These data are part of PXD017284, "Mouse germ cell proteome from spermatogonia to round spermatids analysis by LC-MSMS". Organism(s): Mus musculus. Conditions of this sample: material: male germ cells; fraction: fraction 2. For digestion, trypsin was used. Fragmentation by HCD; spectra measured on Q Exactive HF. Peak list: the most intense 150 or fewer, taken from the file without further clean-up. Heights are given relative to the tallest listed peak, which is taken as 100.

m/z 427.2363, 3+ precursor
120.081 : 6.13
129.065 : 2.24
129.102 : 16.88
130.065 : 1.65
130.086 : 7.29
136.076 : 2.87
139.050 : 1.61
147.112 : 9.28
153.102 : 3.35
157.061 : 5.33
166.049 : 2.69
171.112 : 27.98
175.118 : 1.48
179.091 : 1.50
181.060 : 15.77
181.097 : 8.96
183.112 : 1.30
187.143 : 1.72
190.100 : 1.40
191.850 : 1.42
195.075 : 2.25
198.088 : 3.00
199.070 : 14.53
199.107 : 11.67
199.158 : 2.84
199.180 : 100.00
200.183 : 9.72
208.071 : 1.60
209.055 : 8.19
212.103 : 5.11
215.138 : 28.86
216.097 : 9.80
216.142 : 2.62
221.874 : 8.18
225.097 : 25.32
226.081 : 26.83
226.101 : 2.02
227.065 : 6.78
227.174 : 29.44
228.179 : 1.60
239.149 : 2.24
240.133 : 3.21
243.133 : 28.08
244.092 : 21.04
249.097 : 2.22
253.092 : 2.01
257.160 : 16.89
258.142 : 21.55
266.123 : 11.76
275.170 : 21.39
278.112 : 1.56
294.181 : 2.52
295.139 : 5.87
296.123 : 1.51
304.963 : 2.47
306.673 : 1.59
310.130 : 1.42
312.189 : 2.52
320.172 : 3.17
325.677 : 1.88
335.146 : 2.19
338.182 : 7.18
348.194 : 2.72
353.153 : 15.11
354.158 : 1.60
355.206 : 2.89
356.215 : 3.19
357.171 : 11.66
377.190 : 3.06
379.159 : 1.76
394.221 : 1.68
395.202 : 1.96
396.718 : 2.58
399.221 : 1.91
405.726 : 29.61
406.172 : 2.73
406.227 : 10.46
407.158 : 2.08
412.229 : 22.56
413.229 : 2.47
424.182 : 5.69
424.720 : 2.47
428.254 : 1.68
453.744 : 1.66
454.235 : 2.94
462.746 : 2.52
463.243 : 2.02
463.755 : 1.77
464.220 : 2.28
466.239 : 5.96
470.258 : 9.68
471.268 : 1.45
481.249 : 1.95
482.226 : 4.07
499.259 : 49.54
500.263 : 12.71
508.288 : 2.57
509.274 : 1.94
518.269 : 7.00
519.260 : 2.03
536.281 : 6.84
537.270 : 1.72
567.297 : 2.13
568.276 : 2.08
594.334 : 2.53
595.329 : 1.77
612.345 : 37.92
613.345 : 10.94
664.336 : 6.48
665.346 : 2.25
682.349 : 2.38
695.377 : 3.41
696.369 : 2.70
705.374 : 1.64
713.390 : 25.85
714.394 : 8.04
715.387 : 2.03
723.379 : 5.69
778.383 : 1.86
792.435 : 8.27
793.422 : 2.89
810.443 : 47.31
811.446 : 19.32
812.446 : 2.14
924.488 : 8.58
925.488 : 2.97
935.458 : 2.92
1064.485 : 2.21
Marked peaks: 147.112 = y1 | 275.170 = y2 | 412.229 = y3 | 499.259 = y4 | 612.345 = y5 | 306.673 = y5^2 | 713.390 = y6 | 810.443 = y7 | 405.726 = y7^2 | 924.488 = y8 | 462.746 = y8^2 | 227.174 = b2 | 356.215 = b3 | 470.258 = b4 | 567.297 = b10^2 | 129.102 = y1-18 | 130.086 = y1-17 | 257.160 = y2-18 | 258.142 = y2-17 | 395.202 = y3-17 | 481.249 = y4-18 | 594.334 = y5-18 | 695.377 = y6-18 | 696.369 = y6-17 | 348.194 = y6-18^2 | 792.435 = y7-18 | 793.422 = y7-17 | 396.718 = y7-18^2 | 453.744 = y8-18^2 | 454.235 = y8-17^2 | 199.180 = a2 | 171.112 = internal-PT-28 | 181.097 = internal-PT-18 | 187.143 = internal-TI-28 | 199.107 = internal-PT | 212.103 = internal-NP | 215.138 = internal-TI | 216.097 = internal-EN-28 | 225.097 = internal-SH | 226.081 = internal-EN-18 | 243.133 = internal-LE | 244.092 = internal-EN | 266.123 = internal-HQ | 294.181 = internal-PTI-18 | 312.189 = internal-PTI | 320.172 = internal-ISH-18 | 335.146 = internal-SHQ-18 | 338.182 = internal-ISH | 353.153 = internal-SHQ | 399.221 = internal-PTIS | 466.239 = internal-ISHQ | 536.281 = internal-PTISH | 664.336 = internal-PTISHQ | 200.183 = a2 iso1 | 216.142 = internal-TI iso1 | 226.101 = internal-SH iso1 | 228.179 = b2 iso1 | 354.158 = internal-SHQ iso1 | 406.227 = y7^2 iso1 | 413.229 = y3 iso1 | 463.243 = y8^2 iso1 | 500.263 = y4 iso1 | 613.345 = y5 iso1 | 714.394 = y6 iso1 | 811.446 = y7 iso1 | 812.446 = y7 iso2 | 925.488 = y8 iso1
Peptide call: LLENPTISHQK (confident, 99%)
Modified residues: none; Molecular formula: C56H94N16O18; Theoretical neutral mass: 1278.6932 Da; Explained intensity: 80%; Cleavages seen: 9 of 10; From protein: Condensin complex subunit 1 (Ncapd2, Q8K2Z4); Protein's organism: Mus musculus